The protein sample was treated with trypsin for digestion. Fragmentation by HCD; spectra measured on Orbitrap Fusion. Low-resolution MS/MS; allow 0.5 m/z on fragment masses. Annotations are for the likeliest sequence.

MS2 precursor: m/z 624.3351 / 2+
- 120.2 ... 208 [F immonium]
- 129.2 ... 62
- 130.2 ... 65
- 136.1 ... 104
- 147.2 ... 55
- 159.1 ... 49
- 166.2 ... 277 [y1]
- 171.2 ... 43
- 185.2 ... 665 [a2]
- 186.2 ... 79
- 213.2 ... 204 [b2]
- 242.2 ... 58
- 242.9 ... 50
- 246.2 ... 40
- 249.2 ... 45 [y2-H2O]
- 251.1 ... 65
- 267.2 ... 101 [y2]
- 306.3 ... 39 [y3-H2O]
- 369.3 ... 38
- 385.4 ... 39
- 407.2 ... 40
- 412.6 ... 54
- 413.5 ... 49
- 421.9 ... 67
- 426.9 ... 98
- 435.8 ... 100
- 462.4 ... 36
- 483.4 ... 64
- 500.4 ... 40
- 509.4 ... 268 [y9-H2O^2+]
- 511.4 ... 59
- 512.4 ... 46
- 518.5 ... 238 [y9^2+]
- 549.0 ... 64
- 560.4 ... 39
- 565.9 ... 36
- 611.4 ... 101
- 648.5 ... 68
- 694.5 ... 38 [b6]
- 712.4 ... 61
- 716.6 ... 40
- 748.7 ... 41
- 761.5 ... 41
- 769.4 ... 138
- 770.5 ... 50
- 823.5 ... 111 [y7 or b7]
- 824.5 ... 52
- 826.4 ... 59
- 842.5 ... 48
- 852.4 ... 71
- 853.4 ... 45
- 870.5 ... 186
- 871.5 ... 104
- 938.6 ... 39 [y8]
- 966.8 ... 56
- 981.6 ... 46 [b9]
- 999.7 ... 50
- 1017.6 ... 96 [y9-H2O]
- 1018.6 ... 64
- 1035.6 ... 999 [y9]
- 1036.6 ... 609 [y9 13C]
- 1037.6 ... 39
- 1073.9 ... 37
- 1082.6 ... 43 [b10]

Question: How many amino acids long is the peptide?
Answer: The peptide is 11 residues long.

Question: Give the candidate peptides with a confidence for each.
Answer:
  VLPDRIETGTF, confident, 99%